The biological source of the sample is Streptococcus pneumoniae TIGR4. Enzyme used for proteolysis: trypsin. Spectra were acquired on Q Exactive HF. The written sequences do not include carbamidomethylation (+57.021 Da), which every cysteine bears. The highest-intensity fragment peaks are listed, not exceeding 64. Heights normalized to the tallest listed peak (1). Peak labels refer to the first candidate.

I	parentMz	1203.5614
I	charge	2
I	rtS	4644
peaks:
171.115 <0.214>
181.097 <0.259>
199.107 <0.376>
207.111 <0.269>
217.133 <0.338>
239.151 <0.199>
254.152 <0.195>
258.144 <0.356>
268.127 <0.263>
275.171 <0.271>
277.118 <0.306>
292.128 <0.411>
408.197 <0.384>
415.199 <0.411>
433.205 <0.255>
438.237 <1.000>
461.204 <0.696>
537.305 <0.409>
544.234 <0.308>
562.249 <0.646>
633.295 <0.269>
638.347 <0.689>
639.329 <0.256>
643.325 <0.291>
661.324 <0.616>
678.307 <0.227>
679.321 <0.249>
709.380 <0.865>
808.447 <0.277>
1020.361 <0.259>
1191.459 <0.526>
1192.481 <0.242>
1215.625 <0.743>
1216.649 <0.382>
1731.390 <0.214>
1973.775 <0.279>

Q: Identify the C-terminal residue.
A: Lysine (K).

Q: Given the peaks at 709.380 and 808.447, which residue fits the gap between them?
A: The gap comes to 99.067. The residue that fits is valine (V), residue mass 99.068.

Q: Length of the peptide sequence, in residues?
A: The peptide has 21 residues.

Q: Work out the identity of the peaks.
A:
* 275.171 = y2 +QK
* 438.237 = y3 +Y
* 537.305 = y4 +V
* 638.347 = y5 +T
* 709.380 = y6 +A
* 808.447 = y7 +V
* 1215.625 = y10 +PFY
* 199.107 = b2 +TP
* 433.205 = b4 +SF
* 562.249 = b5 +E
* 661.324 = b6 +V
* 1191.459 = b11
* 181.097 = b2-H2O
* 268.127 = b3-H2O
* 415.199 = b4-H2O
* 544.234 = b5-H2O
* 171.115 = a2
* 258.144 = a3
* 277.118 = int(FE)
* 292.128 = int(YQ)
* 461.204 = int(PSFE)

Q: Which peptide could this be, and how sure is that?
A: TPSFEVDDEGNPFYVATVYQK
Estimated probability: 99%
Alternative assignments: none in contention

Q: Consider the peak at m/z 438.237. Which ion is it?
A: That peak, m/z 438.237, is y3: the last 3 residues (YQK), charge 1+.